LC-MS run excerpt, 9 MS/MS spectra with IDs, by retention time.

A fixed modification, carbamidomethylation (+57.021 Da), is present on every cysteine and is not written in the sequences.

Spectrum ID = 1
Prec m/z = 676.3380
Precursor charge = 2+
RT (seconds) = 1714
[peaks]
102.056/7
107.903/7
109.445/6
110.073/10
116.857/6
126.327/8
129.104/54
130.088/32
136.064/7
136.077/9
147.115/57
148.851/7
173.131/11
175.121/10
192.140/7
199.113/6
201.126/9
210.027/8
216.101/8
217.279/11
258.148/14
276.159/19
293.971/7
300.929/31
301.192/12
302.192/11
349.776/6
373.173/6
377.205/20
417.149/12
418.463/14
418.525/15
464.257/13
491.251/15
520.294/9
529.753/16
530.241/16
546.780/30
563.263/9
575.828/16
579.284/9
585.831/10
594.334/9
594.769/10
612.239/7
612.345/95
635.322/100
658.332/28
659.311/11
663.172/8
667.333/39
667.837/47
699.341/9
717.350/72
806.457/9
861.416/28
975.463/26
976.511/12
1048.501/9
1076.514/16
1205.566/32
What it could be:
  LSYRDPENTEK, probability 99%
Bonds covered: 7 of 10; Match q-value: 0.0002; Protein: Threonine--tRNA ligase (thrS, A0A2X0S0J4); Protein positions: 419-429; Protein's organism: Brochothrix thermosphacta; Measured neutral mass: 1350.661 Da
Marked peaks: [(147.115, "y1"), (276.159, "y2"), (377.205, "y3"), (491.251, "y4"), (717.350, "y6"), (201.126, "b2"), (520.294, "b4"), (635.322, "b5"), (861.416, "b7"), (975.463, "b8"), (1076.514, "b9"), (1205.566, "b10"), (129.104, "y1-H2O"), (130.088, "y1-NH3"), (258.148, "y2-H2O"), (699.341, "y6-H2O"), (529.753, "b9-H2O++"), (530.241, "b9-NH3++"), (594.769, "b10-NH3++"), (173.131, "a2"), (667.333, "p-H2O++"), (216.101, "int. NT"), (102.056, "imm E"), (136.077, "imm Y"), (667.837, "p-H2O++ isotope")]

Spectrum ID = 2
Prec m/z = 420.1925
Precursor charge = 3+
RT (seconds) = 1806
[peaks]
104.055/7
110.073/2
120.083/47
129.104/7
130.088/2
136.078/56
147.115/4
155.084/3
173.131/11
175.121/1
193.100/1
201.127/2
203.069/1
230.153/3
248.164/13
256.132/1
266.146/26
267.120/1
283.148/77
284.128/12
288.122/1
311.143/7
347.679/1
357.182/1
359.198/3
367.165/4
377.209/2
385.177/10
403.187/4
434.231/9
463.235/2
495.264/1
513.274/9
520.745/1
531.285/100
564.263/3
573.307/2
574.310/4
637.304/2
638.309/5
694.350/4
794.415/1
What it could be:
  MSDMNEKFEK, probability 90%
Bonds covered: 5 of 9; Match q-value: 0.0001; Measured neutral mass: 1257.556 Da
Marked peaks: [(147.115, "y1"), (794.415, "y6"), (463.235, "y7++"), (520.745, "y8++"), (564.263, "y9++"), (129.104, "y1-H2O"), (130.088, "y1-NH3"), (104.055, "imm M"), (120.083, "imm F")]

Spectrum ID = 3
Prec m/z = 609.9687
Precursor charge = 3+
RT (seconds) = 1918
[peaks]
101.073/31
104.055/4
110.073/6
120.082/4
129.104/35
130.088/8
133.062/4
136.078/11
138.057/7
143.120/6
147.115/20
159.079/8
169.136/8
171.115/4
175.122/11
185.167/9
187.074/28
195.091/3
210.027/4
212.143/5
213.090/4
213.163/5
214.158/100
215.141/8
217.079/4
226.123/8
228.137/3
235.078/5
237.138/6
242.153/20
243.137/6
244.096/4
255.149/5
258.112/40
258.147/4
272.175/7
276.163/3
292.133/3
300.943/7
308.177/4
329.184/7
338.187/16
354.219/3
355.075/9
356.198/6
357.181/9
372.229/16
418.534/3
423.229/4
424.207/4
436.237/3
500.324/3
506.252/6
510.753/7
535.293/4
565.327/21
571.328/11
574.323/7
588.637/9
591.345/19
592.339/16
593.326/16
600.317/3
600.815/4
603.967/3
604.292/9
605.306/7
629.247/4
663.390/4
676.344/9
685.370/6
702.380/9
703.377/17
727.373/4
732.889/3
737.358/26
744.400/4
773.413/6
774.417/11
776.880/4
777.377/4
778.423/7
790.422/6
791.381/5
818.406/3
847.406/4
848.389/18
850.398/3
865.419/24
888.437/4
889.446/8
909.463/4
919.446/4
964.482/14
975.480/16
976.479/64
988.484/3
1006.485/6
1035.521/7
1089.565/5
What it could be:
  KM[Oxidation]SELADQMDKYPQK, probability 90%
Bonds covered: 10 of 14; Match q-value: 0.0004; Protein: Phosphoglucosamine mutase (glmM, A0A1D2JTH2); Protein positions: 360-374; Protein's organism: Brochothrix thermosphacta; Measured neutral mass: 1826.884 Da
Marked peaks: [(147.115, "y1"), (372.229, "y3"), (535.293, "y4"), (663.390, "y5"), (778.423, "y6"), (909.463, "y7"), (776.880, "y13++"), (850.398, "y14++"), (605.306, "b5"), (676.344, "b6"), (129.104, "y1-H2O"), (130.088, "y1-NH3"), (258.147, "y2-NH3"), (354.219, "y3-H2O"), (510.753, "y8-NH3++"), (212.143, "b2-CH4SO"), (727.373, "b7-CH4SO"), (588.637, "p-CH4SO+++"), (603.967, "p-H2O+++"), (604.292, "p-NH3+++"), (101.073, "imm Q"), (104.055, "imm M"), (136.078, "imm Y"), (777.377, "y13++ isotope")]

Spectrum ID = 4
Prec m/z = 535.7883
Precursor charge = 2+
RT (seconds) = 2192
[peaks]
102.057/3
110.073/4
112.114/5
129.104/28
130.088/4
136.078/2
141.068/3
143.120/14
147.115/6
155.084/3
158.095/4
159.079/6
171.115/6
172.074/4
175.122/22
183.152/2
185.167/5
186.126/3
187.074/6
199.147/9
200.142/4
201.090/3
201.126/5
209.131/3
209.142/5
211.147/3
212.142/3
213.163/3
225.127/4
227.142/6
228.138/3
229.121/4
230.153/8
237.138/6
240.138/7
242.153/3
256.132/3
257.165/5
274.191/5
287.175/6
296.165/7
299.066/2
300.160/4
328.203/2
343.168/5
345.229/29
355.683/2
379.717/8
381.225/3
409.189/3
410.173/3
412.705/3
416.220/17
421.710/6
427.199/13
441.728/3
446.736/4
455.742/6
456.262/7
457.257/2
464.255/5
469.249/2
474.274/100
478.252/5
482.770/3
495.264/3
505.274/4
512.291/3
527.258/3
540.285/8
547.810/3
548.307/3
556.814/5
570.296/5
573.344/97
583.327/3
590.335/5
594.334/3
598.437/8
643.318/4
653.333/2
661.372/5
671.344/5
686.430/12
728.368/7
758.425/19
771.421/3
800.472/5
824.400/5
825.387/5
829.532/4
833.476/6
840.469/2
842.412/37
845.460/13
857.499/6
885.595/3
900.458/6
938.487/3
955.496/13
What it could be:
  AVEKFDFSK, probability 90%
Bonds covered: 4 of 8; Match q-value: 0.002; Protein: RNA polymerase sigma factor SigA (sigA, A0A1D2LHL7); Protein positions: 165-173; Protein's organism: Brochothrix thermosphacta; Measured neutral mass: 1069.562 Da
Marked peaks: [(147.115, "y1"), (643.318, "y5"), (771.421, "y6"), (900.458, "y7"), (171.115, "b2"), (300.160, "b3"), (129.104, "y1-H2O"), (130.088, "y1-NH3"), (441.728, "y7-H2O++"), (143.120, "a2"), (102.057, "imm E")]

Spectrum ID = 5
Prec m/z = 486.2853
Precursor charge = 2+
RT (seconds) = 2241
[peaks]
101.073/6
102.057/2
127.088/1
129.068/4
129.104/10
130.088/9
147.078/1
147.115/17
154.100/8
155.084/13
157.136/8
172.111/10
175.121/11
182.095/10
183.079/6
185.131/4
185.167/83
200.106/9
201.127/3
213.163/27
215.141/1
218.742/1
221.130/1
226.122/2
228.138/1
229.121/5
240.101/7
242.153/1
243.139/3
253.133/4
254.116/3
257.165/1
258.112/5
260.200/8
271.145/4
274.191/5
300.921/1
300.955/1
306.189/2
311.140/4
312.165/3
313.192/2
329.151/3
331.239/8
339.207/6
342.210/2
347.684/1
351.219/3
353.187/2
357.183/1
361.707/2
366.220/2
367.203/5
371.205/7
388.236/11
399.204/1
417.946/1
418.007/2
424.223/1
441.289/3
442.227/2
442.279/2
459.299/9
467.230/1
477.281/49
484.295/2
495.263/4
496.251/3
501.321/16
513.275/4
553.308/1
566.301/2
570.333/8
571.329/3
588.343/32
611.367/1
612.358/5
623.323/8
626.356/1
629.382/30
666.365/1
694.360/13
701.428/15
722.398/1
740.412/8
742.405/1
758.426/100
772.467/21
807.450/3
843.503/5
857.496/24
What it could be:
  QAALEQALK, probability 99%
Bonds covered: 8 of 8; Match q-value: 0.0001; Protein: Protein RecA (recA, A0A1D2LR48); Protein positions: 5-13; Protein's organism: Brochothrix thermosphacta; Measured neutral mass: 970.556 Da
Marked peaks: [(147.115, "y1"), (260.200, "y2"), (331.239, "y3"), (459.299, "y4"), (588.343, "y5"), (701.428, "y6"), (351.219, "y6++"), (772.467, "y7"), (843.503, "y8"), (200.106, "b2"), (271.145, "b3"), (513.275, "b5"), (129.104, "y1-H2O"), (130.088, "y1-NH3"), (441.289, "y4-H2O"), (570.333, "y5-H2O"), (342.210, "y6-H2O++"), (182.095, "b2-H2O"), (183.079, "b2-NH3"), (253.133, "b3-H2O"), (254.116, "b3-NH3"), (366.220, "b4-H2O"), (367.203, "b4-NH3"), (495.263, "b5-H2O"), (496.251, "b5-NH3"), (623.323, "b6-H2O"), (694.360, "b7-H2O"), (807.450, "b8-H2O"), (101.073, "a1"), (172.111, "a2"), (477.281, "p-H2O++"), (311.140, "int. EQA-H2O"), (313.192, "int. QAL"), (329.151, "int. EQA"), (102.057, "imm E")]
Further peaks fit a co-eluting peptide: IVEQLNVR, charge 2, m/z 485.80; its peaks: y1 175.121, b2 213.163, y2 274.191, y3 388.236, y4 501.321, y5 629.382, y6 758.426, y7 857.496

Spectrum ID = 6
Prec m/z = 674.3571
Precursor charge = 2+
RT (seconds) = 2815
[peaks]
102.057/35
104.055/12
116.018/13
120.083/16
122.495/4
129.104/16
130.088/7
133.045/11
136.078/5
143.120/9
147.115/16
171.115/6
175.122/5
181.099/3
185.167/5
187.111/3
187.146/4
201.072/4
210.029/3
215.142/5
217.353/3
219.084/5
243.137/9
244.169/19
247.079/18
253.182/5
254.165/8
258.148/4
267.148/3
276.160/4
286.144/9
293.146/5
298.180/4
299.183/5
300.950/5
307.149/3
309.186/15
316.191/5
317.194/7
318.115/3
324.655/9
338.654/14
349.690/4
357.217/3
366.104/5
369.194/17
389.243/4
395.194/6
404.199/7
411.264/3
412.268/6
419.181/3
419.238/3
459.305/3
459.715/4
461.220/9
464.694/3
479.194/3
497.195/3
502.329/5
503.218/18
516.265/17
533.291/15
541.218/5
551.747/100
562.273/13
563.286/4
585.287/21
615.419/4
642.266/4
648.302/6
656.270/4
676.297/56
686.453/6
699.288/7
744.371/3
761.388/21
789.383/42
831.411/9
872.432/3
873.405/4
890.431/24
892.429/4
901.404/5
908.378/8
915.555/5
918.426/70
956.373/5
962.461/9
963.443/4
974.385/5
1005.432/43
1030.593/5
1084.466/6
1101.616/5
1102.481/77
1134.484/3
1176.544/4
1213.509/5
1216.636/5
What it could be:
  MDADTQALLIEK, probability 90%
Bonds covered: 10 of 11; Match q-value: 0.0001; Protein: BMC domain-containing protein (BTBSAS_20040, A0A1D2K2J0); Protein positions: 80-91; Protein's organism: Brochothrix thermosphacta; Measured neutral mass: 1346.700 Da
Marked peaks: [(147.115, "y1"), (276.160, "y2"), (389.243, "y3"), (502.329, "y4"), (615.419, "y5"), (686.453, "y6"), (915.555, "y8"), (1030.593, "y9"), (1101.616, "y10"), (1216.636, "y11"), (247.079, "b2"), (318.115, "b3"), (129.104, "y1-H2O"), (130.088, "y1-NH3"), (258.148, "y2-H2O"), (219.084, "a2"), (102.057, "imm E"), (104.055, "imm M")]

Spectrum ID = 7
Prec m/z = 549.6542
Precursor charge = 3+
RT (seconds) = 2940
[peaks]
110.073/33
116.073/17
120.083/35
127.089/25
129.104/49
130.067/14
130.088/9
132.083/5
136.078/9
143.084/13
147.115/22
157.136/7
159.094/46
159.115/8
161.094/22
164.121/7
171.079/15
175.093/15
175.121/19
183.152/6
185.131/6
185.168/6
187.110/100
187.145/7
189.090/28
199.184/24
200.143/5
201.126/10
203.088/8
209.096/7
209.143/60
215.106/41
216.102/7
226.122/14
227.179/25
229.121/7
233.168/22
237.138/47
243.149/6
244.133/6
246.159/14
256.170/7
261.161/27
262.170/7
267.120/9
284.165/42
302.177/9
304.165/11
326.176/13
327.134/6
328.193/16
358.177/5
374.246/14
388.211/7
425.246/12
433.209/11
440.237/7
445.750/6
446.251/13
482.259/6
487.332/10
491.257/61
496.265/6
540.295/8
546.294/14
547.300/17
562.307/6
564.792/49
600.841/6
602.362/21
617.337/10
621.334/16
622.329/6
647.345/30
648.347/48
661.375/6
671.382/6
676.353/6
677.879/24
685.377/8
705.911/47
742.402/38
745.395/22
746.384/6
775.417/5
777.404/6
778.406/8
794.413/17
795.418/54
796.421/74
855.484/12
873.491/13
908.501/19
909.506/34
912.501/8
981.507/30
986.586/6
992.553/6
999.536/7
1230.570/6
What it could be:
  HVPLDVLKQEIEAR, probability 99%
Bonds covered: 9 of 13; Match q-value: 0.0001; Protein: Cytidylate kinase (cmk, A0A1D2LVR7); Protein positions: 169-182; Protein's organism: Brochothrix thermosphacta; Measured neutral mass: 1645.941 Da
Marked peaks: [(175.121, "y1"), (246.159, "y2"), (617.337, "y5"), (745.395, "y6"), (873.491, "y7"), (986.586, "y8"), (600.841, "y10++"), (705.911, "y12++"), (237.138, "b2"), (562.307, "b5"), (661.375, "b6"), (358.177, "y3-NH3"), (855.484, "y7-H2O"), (209.143, "a2"), (110.073, "imm H")]
Further peaks fit a co-eluting peptide: STLFTLEER, charge 2, m/z 548.30; its peaks: b2 189.090, b3 302.177, y2 304.165, y3 433.209, y4 546.294, y5 647.345, y6 794.413

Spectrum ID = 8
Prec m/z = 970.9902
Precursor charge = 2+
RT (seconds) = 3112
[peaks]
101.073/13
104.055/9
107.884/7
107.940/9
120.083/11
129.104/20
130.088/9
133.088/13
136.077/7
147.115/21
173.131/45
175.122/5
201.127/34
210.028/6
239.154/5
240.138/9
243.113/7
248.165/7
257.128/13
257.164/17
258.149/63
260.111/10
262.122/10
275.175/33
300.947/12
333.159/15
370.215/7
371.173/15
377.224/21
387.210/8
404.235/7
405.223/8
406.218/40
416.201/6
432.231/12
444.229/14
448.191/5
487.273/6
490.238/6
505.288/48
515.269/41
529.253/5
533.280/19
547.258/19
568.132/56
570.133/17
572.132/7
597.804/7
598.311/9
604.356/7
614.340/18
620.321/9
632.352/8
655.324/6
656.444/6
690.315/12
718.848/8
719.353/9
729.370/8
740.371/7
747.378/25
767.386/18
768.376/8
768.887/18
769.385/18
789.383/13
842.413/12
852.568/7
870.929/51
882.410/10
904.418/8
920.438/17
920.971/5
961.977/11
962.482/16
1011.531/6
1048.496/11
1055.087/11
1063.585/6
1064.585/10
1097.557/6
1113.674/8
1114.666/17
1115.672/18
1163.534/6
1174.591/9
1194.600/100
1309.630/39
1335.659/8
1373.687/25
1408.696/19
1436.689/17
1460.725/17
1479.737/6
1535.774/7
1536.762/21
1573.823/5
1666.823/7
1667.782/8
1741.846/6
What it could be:
  TVGFGAVDPSKDFDVMQK, probability 99%
Bonds covered: 14 of 17; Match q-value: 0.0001; Measured neutral mass: 1939.966 Da
Marked peaks: [(147.115, "y1"), (275.175, "y2"), (406.218, "y3"), (505.288, "y4"), (620.321, "y5"), (767.386, "y6"), (882.410, "y7"), (1194.600, "y10"), (597.804, "y10++"), (1309.630, "y11"), (655.324, "y11++"), (1408.696, "y12"), (1479.737, "y13"), (740.371, "y13++"), (1536.762, "y14"), (768.887, "y14++"), (842.413, "y15++"), (870.929, "y16++"), (201.127, "b2"), (258.149, "b3"), (405.223, "b4"), (533.280, "b6"), (632.352, "b7"), (747.378, "b8"), (1174.591, "b12"), (1436.689, "b14"), (718.848, "b14++"), (1535.774, "b15"), (129.104, "y1-H2O"), (130.088, "y1-NH3"), (257.164, "y2-H2O"), (487.273, "y4-H2O"), (240.138, "b3-H2O"), (387.210, "b4-H2O"), (444.229, "b5-H2O"), (515.269, "b6-H2O"), (614.340, "b7-H2O"), (729.370, "b8-H2O"), (173.131, "a2"), (377.224, "a4"), (604.356, "a7"), (961.977, "p-H2O++"), (962.482, "p-NH3++"), (260.111, "int. MQ"), (262.122, "int. GFG"), (333.159, "int. GFGA"), (690.315, "int. PSKDFD"), (101.073, "imm Q"), (104.055, "imm M"), (120.083, "imm F"), (598.311, "y10++ isotope"), (719.353, "b14++ isotope"), (769.385, "y14++ isotope")]

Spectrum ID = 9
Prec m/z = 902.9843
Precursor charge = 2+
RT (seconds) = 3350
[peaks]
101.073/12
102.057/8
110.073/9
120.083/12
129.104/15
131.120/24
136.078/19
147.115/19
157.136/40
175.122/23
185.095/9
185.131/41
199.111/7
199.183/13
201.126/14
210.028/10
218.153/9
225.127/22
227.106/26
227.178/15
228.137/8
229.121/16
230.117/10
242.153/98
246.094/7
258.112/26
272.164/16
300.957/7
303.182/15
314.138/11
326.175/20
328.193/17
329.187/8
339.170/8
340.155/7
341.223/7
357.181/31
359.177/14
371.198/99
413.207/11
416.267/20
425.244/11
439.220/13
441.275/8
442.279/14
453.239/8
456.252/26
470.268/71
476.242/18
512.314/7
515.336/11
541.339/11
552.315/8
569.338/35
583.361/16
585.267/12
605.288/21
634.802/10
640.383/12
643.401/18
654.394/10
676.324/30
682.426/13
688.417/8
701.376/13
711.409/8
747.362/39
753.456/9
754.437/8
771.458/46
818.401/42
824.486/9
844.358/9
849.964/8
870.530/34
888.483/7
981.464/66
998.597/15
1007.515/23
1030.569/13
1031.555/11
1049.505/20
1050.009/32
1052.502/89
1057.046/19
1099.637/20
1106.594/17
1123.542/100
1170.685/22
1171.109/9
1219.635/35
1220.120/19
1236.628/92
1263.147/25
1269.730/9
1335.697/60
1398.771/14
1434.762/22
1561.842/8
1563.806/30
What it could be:
  IQEVVLAAYAAAEEEAK, probability 99%
Bonds covered: 14 of 16; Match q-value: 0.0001; Protein: Putative septation protein SpoVG (spoVG, A0A2X0PUR9); Protein positions: 72-88; Protein's organism: Brochothrix thermosphacta; Measured neutral mass: 1803.954 Da
Marked peaks: [(147.115, "y1"), (218.153, "y2"), (476.242, "y4"), (605.288, "y5"), (676.324, "y6"), (747.362, "y7"), (818.401, "y8"), (981.464, "y9"), (1052.502, "y10"), (1123.542, "y11"), (1236.628, "y12"), (1335.697, "y13"), (1434.762, "y14"), (1563.806, "y15"), (242.153, "b2"), (371.198, "b3"), (470.268, "b4"), (569.338, "b5"), (682.426, "b6"), (753.456, "b7"), (129.104, "y1-H2O"), (201.126, "y2-NH3"), (329.187, "y3-H2O"), (225.127, "b2-NH3"), (453.239, "b4-NH3"), (552.315, "b5-NH3"), (541.339, "a5"), (229.121, "int. EV"), (230.117, "int. QE-CO"), (258.112, "int. QE"), (328.193, "int. EVV"), (339.170, "int. QEV-H2O"), (357.181, "int. QEV"), (441.275, "int. EVVL"), (456.252, "int. QEVV"), (101.073, "imm Q"), (102.057, "imm E"), (136.078, "imm Y")]
Further peaks fit a co-eluting peptide: ALSPEVVGEEHYEVATQVQQVLQR, charge 3, m/z 903.81; its peaks: y1 175.122, b2 185.131, b3 272.164, y2 303.182, y3 416.267, y4 515.336, y5 643.401, y6 771.458, y7 870.530, y9 1099.637

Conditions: Recorded for this sample: material: bacterial cells; medium: meat simulation medium; time: exponential growth phase. The proteins had been digested by trypsin. Fragmentation by HCD; spectra measured on Q Exactive HF-X.